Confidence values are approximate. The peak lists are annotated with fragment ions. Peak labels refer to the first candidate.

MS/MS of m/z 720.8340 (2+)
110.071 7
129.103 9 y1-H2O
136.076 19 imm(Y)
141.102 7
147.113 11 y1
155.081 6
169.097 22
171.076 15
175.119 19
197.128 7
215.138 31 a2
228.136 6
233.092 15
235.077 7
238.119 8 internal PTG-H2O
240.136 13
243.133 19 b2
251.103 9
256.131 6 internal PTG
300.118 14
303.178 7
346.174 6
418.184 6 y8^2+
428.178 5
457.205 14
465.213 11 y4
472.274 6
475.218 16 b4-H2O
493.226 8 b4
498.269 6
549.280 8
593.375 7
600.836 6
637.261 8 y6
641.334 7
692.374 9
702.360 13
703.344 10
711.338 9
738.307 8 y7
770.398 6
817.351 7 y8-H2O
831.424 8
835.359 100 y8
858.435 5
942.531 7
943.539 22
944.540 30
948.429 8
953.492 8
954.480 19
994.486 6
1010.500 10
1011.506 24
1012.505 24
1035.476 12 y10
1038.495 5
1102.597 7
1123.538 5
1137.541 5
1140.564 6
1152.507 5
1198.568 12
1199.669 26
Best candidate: EIYSLPTGDSC(cam)AK, very strong, 99%
Modifications: carbamidomethylation on C11 | Chemical formula: C61H97N15O23S | Monoisotopic mass: 1439.6602 Da | Precursor mass error: -4.7 ppm | Intensity explained: 35% | Bonds covered: 8 of 12 | Source protein: NAD(P)H oxidase (H2O2-forming) (DUOX2, E1BMS3) | Species: Bos taurus | Precursor neutral mass: 1439.653 Da | Order not shown by the fragments: E1-I2, G8-D9, S10-A12

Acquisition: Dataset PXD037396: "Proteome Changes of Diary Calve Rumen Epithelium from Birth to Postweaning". organism=Bos taurus. The sample: strain: Holstein; material: rumen epithelium. The proteins were cleaved with trypsin. Fragmentation was carried out by HCD, with Q Exactive HF as the instrument.